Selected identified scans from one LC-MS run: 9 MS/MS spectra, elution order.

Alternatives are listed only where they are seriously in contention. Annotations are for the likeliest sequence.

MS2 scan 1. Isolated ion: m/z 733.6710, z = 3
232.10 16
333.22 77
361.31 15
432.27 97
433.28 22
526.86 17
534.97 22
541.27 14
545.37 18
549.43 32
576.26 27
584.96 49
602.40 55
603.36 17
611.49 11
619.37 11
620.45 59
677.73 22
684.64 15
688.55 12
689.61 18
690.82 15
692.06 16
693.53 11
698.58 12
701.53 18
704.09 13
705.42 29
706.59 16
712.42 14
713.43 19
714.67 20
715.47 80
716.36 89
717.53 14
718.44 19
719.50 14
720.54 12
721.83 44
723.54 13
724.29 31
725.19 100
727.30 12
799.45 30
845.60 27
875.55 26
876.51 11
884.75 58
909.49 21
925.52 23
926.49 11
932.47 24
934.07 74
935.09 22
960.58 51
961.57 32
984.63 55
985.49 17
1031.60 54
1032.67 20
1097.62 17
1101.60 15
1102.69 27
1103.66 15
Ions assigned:
mz,ion
232.10,y2
333.22,y3
432.27,y4
545.37,y5
602.40,y6
845.60,y8
960.58,y9
1031.60,y10
1102.69,y11
727.30,b7
1097.62,b10
549.43,b10++
584.96,b11++
620.45,b12++
677.73,b13++
799.45,b15++
884.75,b17++
934.07,b18++
712.42,y7-H2O
713.43,y7-NH3
611.49,b12-H2O++
875.55,b17-H2O++
984.63,b19++ or b9
433.28,y4 isotope
603.36,y6 isotope
961.57,y9 isotope
1032.67,y10 isotope
1103.66,y11 isotope
Sequences that fit:
* ADDHSSNEQLAADDQGLVTGR | secure, 99%
Elemental formula: C87H139N29O38
Mass error: +3.4 ppm
Protein: DNA gyrase subunit A (gyrA, U1FDX8)

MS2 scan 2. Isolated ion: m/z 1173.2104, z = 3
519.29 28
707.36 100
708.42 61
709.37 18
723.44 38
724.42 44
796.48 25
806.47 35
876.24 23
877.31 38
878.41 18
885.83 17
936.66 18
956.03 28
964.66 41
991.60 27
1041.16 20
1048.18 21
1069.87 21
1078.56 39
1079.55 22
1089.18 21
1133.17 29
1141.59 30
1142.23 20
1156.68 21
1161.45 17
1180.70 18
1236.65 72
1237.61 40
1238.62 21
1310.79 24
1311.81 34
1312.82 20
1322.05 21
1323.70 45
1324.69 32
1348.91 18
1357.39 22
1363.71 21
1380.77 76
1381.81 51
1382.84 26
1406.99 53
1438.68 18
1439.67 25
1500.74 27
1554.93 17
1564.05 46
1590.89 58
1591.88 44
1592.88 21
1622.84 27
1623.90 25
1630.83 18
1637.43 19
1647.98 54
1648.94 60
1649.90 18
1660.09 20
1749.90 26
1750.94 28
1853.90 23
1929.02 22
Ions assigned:
mz,ion
519.29,y5
707.36,y7
806.47,y8
877.31,y9
991.60,y10
1078.56,y11
1236.65,y13
1323.70,y14
1380.77,y15
1590.89,y17
1647.98,y18
1438.68,b13
964.66,b18++
1069.87,b20++
1141.59,b22++
1363.71,y15-NH3
1630.83,y18-NH3
1622.84,y32-H2O++
1089.18,b21-H2O++
878.41,y9 isotope
1079.55,y11 isotope
1237.61,y13 isotope
1324.69,y14 isotope
1381.81,y15 isotope
1591.88,y17 isotope
1648.94,y18 isotope
Sequences that fit:
* TPGHPEYGHTDFVETTTGPLGSGTSNAVGMAMAAR | probable, 90%
Elemental formula: C149H229N43O52S2
Mass error: +1.6 ppm

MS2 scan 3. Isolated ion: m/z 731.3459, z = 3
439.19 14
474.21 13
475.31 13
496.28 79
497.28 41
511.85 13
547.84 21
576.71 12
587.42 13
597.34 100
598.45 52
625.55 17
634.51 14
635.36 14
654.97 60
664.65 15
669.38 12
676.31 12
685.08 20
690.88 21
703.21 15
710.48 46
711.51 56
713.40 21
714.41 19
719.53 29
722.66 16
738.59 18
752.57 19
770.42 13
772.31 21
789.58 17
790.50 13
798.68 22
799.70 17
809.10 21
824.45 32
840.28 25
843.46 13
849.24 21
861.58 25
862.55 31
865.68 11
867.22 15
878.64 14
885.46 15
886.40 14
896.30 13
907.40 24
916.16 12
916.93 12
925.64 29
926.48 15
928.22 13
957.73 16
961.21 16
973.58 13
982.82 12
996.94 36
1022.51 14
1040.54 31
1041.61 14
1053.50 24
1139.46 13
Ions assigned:
mz,ion
439.19,y3
496.28,y4
597.34,y5
710.48,y6
824.45,y7
925.64,y8
1040.54,y9
1053.50,b9
576.71,b10++
634.51,b11++
685.08,b12++
798.68,b14++
928.22,b17++
598.45,y5 isotope
926.48,y8 isotope
1041.61,y9 isotope
Sequences that fit:
* MKEDDFTSVVDTNLTGTYR | secure, 99%
Elemental formula: C93H146N24O35S
Mass error: +2.5 ppm
Protein: 3-oxoacyl-ACP reductase (H641_00312, U1GK52)

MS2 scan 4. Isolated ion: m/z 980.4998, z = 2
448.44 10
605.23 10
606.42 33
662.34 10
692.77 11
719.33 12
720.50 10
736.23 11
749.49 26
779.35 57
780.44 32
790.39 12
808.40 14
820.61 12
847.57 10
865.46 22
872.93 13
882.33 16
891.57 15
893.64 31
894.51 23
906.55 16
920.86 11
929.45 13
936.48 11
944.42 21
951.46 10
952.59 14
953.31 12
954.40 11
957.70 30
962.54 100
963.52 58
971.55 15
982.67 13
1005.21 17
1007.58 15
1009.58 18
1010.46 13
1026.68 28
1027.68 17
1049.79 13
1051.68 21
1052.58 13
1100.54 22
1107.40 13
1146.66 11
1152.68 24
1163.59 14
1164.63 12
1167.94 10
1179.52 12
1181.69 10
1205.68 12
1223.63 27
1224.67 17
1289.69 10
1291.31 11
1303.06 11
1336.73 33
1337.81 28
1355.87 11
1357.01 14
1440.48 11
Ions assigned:
mz,ion
448.44,y4
779.35,y7
893.64,y8
1051.68,y10
1152.68,y11
1223.63,y12
1336.73,y13
808.40,b7
1181.69,b11
1205.68,y12-H2O
606.42,b5-H2O
719.33,b6-H2O
790.39,b7-H2O
891.57,b8-H2O
962.54,b9-H2O
1163.59,b11-H2O
971.55,precursor-H2O++
780.44,y7 isotope
894.51,y8 isotope
963.52,b9-H2O isotope
1052.58,y10 isotope
1224.67,y12 isotope
1337.81,y13 isotope
Sequences that fit:
* YLM[Oxidation]TVIATASNPSFSVSR | probable, 90%
Elemental formula: C86H138N22O28S
Mass error: +4.0 ppm

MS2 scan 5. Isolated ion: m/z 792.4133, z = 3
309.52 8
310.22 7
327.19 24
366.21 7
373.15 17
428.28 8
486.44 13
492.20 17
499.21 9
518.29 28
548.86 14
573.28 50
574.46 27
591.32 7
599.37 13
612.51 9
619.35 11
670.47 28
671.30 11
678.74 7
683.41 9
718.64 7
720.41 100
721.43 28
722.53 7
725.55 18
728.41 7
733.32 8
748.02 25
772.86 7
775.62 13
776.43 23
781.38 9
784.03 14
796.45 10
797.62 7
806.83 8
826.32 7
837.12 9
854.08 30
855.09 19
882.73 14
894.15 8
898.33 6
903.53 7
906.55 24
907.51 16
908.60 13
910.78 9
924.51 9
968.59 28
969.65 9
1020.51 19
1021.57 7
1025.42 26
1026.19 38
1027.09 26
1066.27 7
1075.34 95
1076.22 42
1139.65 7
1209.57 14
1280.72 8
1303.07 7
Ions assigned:
mz,ion
573.28,y5
720.41,y6
906.55,y7
1020.51,y8
826.32,y14++
882.73,y15++
499.21,b4
612.51,b5
725.55,b6
796.45,b7
924.51,b8
678.74,b12++
721.43,y6 isotope
907.51,y7 isotope
Sequences that fit:
* LKEQLLAQNESTNWFPDTIK | probable, 90%
Elemental formula: C107H167N27O34
Mass error: +0.5 ppm
Protein: Isoleucine--tRNA ligase (ileS, A0A9X5LTS6)

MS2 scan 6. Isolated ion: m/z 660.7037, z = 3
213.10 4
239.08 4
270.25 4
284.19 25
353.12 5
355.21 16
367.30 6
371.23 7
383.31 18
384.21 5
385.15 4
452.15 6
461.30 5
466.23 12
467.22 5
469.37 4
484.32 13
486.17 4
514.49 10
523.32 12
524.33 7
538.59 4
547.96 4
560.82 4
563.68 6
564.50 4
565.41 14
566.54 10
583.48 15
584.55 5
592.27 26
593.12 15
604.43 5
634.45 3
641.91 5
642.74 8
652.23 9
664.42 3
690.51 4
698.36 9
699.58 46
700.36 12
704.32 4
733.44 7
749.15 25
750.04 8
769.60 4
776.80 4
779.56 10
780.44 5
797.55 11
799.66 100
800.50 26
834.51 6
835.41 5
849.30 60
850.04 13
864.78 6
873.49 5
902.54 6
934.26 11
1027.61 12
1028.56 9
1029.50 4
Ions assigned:
mz,ion
704.32,y6
1027.61,y9
514.49,y9++
592.27,y11++
641.91,y12++
699.58,y13++
749.15,y14++
799.66,y15++
849.30,y16++
934.26,y18++
284.19,b3
383.31,b4
484.32,b5
698.36,b7
797.55,b8
565.41,b6-H2O
779.56,b8-H2O
583.48,b6 or y11-H2O++
384.21,b4 isotope
780.44,b8-H2O isotope
1028.56,y9 isotope
Sequences that fit:
* LGIVTVDVGVPLLSMHSSR | secure, 99%
Elemental formula: C87H150N24O26S
Mass error: +1.0 ppm
Protein: M18 family aminopeptidase (L860_09805, A0A9X5LTC3)

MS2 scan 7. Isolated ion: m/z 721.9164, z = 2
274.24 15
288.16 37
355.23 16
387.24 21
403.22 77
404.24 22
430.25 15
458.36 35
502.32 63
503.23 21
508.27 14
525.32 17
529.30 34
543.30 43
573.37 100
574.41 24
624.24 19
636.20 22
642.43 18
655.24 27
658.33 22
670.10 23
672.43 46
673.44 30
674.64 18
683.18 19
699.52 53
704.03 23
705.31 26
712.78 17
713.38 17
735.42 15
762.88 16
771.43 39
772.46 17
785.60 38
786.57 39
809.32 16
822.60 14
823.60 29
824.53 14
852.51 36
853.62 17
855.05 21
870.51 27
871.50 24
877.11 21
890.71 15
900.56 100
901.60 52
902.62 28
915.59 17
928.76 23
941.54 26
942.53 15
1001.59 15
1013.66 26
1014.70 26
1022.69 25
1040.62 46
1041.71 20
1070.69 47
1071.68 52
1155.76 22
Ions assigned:
mz,ion
288.16,y2
403.22,y3
502.32,y4
573.37,y5
672.43,y6
785.60,y7
900.56,y8
1013.66,y9
1070.69,y10
430.25,b5
543.30,b6
658.33,b7
771.43,b8
870.51,b9
941.54,b10
1040.62,b11
1155.76,b12
355.23,b4-H2O
525.32,b6-H2O
852.51,b9-H2O
1022.69,b11-H2O
712.78,precursor-H2O++
404.24,y3 isotope
503.23,y4 isotope
574.41,y5 isotope
772.46,b8 isotope
853.62,b9-H2O isotope
901.60,y8 isotope
942.53,b10 isotope
1041.71,b11 isotope
Sequences that fit:
* ATSLGIDIVAVDLR | secure, 99%
Elemental formula: C63H111N17O21
Mass error: +2.9 ppm
Protein: Glycine dehydrogenase (decarboxylating) (gcvP, A0A9X5LVM4)

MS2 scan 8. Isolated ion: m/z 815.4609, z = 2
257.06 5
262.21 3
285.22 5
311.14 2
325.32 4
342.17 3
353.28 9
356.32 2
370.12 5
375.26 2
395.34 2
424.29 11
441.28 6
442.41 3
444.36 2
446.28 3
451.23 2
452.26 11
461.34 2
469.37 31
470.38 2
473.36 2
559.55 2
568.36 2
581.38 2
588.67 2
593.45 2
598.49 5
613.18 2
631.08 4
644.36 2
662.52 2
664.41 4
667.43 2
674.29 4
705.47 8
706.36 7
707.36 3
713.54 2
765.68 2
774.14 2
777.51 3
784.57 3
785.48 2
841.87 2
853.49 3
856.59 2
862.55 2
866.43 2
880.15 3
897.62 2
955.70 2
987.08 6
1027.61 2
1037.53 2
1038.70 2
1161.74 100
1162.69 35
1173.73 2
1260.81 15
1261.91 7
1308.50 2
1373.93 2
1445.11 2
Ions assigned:
mz,ion
375.26,y3
446.28,y4
593.45,y5
664.41,y6
777.51,y7
1161.74,y10
581.38,y10++
1260.81,y11
631.08,y11++
257.06,b3
370.12,b4
469.37,b5
667.43,b7
853.49,b8
1037.53,b10
353.28,b4-NH3
452.26,b5-NH3
342.17,a4
441.28,a5
470.38,b5 isotope
1038.70,b10 isotope
1162.69,y10 isotope
1261.91,y11 isotope
Sequences that fit:
* GQALVPTWLAFAVTR | secure, 99%
Elemental formula: C77H120N20O19
Mass error: +2.1 ppm

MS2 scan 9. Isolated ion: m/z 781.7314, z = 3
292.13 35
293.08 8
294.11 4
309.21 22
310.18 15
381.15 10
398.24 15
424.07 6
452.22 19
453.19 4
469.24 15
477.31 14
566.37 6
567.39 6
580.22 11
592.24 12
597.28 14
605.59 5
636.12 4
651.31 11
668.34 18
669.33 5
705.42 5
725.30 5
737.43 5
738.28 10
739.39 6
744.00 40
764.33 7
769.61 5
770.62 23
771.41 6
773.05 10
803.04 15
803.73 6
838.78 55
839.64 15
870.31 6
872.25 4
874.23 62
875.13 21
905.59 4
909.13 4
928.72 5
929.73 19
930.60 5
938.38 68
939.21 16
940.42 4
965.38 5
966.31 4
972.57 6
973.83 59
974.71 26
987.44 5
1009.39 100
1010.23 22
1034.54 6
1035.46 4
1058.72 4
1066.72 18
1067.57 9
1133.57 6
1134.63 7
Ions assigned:
mz,ion
477.31,y4
592.24,y5
705.42,y6
905.59,y8
1034.54,y9
1133.57,y10
737.43,y13++
803.04,y14++
838.78,y15++
874.23,y16++
938.38,y17++
973.83,y18++
1009.39,y19++
1066.72,y20++
744.00,y21+++
398.24,b4
469.24,b5
597.28,b6
668.34,b7
870.31,b9
309.21,b3-H2O
381.15,b4-NH3
452.22,b5-NH3
580.22,b6-NH3
651.31,b7-NH3
453.19,b5-NH3 isotope
669.33,b7 isotope
1035.46,y9 isotope
Sequences that fit:
* NPDAAQAAMLNIVEEALDAMKK | secure, 99%
Elemental formula: C99H167N27O34S2
Mass error: +4.8 ppm
Protein: GntR family transcriptional regulator (H641_07317, U1F9X6)

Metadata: The sample was prepared from Cutibacterium granulosum DSM 20700. Proteins were proteolysed with trypsin. Note that the data were acquired on Orbitrap Fusion Lumos with CID fragmentation. The fragment scans are low resolution (about ±0.5 m/z).